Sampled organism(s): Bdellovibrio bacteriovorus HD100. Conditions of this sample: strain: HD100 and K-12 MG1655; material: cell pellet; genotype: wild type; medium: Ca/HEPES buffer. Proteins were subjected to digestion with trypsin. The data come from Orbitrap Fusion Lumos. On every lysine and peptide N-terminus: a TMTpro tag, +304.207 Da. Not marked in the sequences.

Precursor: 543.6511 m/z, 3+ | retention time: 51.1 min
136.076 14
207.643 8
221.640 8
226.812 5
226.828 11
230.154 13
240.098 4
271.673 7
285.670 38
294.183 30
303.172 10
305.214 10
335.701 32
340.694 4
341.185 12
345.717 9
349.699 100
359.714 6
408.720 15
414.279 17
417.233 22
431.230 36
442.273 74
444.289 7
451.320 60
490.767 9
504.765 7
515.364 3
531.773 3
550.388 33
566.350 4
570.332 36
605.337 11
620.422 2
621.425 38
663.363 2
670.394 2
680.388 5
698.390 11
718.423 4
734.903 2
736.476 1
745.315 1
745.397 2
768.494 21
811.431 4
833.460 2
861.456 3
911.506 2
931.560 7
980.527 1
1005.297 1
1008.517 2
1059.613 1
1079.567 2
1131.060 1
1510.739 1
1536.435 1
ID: HQQYFAVK
P(correct): 0.99
PTMs: only the fixed ones; Intensity explained: 70%; Bond coverage: 7 of 7; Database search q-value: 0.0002; Taxon: Bdellovibrio bacteriovorus; Neutral mass: 1627.931 Da
Assigned peaks:
m/z 349.699: b(3)++
m/z 442.273: b(1)
m/z 451.320: y(1)
m/z 285.670: b(2)++
m/z 621.425: y(3)
m/z 431.230: b(4)++
m/z 570.332: b(2)
m/z 550.388: y(2)
m/z 768.494: y(4)
m/z 414.279: a(1)
m/z 136.076: Imm-Y
m/z 341.185: b(3)-NH3++
m/z 698.390: b(3)
m/z 305.214: tag ion
m/z 221.640: b(1)++
m/z 504.765: b(5)++
m/z 931.560: y(5)
m/z 340.694: b(3)-H2O++
m/z 861.456: b(4)
m/z 531.773: b(6)-NH3++
m/z 670.394: a(3)
m/z 833.460: a(4)
m/z 1079.567: b(6)
m/z 1008.517: b(5)
m/z 1059.613: y(6)
m/z 980.527: a(5)